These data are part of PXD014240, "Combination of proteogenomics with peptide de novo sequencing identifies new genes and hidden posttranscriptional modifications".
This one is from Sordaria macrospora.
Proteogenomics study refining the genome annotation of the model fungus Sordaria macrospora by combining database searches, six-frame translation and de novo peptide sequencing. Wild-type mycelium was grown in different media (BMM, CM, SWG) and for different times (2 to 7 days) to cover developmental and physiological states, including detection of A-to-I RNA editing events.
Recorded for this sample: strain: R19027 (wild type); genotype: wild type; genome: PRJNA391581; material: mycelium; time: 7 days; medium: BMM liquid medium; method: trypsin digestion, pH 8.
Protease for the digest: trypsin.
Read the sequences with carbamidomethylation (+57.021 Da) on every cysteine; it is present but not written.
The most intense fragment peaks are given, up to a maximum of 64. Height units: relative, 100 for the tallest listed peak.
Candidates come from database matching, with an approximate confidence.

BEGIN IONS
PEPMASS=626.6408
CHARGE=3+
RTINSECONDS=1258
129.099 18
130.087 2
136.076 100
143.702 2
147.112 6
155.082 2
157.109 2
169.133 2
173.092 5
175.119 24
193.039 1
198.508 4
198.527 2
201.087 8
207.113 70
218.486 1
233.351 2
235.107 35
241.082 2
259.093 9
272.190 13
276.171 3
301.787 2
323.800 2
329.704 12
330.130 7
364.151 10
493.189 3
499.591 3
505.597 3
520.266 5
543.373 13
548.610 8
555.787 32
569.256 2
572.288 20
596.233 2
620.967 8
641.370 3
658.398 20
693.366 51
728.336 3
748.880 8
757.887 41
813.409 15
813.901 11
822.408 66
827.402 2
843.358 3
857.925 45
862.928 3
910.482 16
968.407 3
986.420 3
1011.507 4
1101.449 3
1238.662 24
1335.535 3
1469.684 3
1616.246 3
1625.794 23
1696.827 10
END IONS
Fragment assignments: {"y1 +R": 175.12, "y4 +LVR": 543.37, "y4++": 272.19, "y5 +D": 658.40, "y5++": 329.70, "y7 +HD": 910.48, "y8++ +E": 520.27, "y9++ +A": 555.79, "y10 +K": 1238.66, "y11++ +F": 693.37, "y12++ +E": 757.89, "y12+++": 505.60, "y13++ +E": 822.41, "y13+++": 548.61, "y14++ +A": 857.93, "y14+++": 572.29, "b2 +YA": 235.11, "b3 +E": 364.15, "b4 +E": 493.19, "b11": 1335.54, "y1-H2O": 157.11, "y5-NH3": 641.37, "y12-H2O++": 748.88, "y13-H2O": 1625.79, "y13-H2O++": 813.41, "y13-NH3++": 813.90, "y14-H2O": 1696.83, "a2": 207.11, "precursor-NH3+++": 620.97, "int AE-CO": 173.09, "int AE": 201.09, "int EE-H2O": 241.08, "int EE": 259.09, "int FK": 276.17, "int AEE": 330.13, "imm Y": 136.08}
Best candidate: YAEEFKAEHDDLVRR
Chance of being right: 99%
PTMs: none
Elemental formula: C82H124N24O27
Calculated monoisotopic mass: 1876.9068 Da
Measured neutral mass: 1876.901 Da
Order not fixed by the main ion series: H9-D10, L12-R14